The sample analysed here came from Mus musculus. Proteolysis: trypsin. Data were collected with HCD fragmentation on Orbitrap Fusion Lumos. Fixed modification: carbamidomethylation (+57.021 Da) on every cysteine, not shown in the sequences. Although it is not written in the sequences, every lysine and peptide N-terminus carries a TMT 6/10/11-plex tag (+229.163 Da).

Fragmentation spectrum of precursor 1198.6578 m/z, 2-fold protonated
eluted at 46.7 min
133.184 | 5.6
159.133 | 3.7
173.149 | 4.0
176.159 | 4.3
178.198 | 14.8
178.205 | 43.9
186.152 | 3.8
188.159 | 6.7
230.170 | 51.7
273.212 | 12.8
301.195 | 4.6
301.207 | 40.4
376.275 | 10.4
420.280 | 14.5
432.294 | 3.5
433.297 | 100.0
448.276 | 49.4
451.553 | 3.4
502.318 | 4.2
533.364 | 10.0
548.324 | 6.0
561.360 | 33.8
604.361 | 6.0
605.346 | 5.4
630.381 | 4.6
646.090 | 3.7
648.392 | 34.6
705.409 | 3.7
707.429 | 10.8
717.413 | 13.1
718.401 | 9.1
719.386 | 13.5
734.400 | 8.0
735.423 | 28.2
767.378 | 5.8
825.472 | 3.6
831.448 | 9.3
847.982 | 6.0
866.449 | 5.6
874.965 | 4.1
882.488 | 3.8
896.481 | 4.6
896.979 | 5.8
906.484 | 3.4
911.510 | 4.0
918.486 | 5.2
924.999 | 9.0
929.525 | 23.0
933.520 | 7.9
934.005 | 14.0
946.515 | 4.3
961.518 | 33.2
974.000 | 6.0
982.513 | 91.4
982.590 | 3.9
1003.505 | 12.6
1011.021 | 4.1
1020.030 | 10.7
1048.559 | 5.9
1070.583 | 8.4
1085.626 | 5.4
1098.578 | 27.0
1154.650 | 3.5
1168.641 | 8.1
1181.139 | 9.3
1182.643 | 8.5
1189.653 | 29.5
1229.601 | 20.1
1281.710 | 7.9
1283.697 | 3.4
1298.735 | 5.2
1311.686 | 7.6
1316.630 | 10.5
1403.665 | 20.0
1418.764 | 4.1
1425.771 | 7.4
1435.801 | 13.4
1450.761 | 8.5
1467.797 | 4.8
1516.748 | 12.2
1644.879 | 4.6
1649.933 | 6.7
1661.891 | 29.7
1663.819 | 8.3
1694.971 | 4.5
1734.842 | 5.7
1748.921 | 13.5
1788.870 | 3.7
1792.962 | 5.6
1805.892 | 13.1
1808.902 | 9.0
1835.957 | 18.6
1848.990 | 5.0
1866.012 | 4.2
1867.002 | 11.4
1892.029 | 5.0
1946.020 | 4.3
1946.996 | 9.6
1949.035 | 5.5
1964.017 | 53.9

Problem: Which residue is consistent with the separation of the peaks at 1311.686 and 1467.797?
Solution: The difference is 156.111, which corresponds to arginine (R), residue mass 156.101.

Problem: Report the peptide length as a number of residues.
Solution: A total of 18 residues.

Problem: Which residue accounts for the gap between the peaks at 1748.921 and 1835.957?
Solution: A gap of 87.036 fits serine (S), residue mass 87.032.

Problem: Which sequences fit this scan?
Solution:
1. AFLSSPEHVNRPINGN[+0.9840]GK: near certain

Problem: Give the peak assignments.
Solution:
* 230.170 = cleaved tag
* 273.212 = a1
* 301.207 = b1
* 376.275 = y1
* 420.280 = a2
* 433.297 = y2
* 448.276 = b2
* 533.364 = a3
* 548.324 = y3
* 561.360 = b3
* 605.346 = y4
* 630.381 = b4-H2O
* 648.392 = b4
* 707.429 = a5
* 717.413 = b5-H2O
* 718.401 = y11++
* 719.386 = y5
* 734.400 = b11++
* 735.423 = b5
* 831.448 = y13++
* 866.449 = y14-NH3++
* 874.965 = y14++
* 896.481 = b14++
* 896.979 = b14++ iso1
* 918.486 = y15++
* 924.999 = b15++
* 929.525 = y7
* 933.520 = a7
* 961.518 = b7
* 974.000 = b16-NH3++
* 982.513 = b16++
* 1011.021 = b17++
* 1048.559 = y17++
* 1070.583 = a8
* 1085.626 = y8
* 1098.578 = b8
* 1182.643 = y9-NH3
* 1189.653 = p-H2O++
* 1281.710 = y10-NH3
* 1283.697 = a10
* 1298.735 = y10
* 1311.686 = b10
* 1418.764 = y11-NH3
* 1435.801 = y11
* 1450.761 = b11-NH3
* 1467.797 = b11
* 1644.879 = y13-NH3
* 1661.891 = y13
* 1748.921 = y14
* 1835.957 = y15
* 1848.990 = b15
* 1946.020 = b16-H2O
* 1946.996 = b16-NH3
* 1949.035 = y16
* 1964.017 = b16

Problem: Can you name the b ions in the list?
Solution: b1, b2, b3, b4, b5, b7, b8, b10, b11, b14, b15, b16 and b17.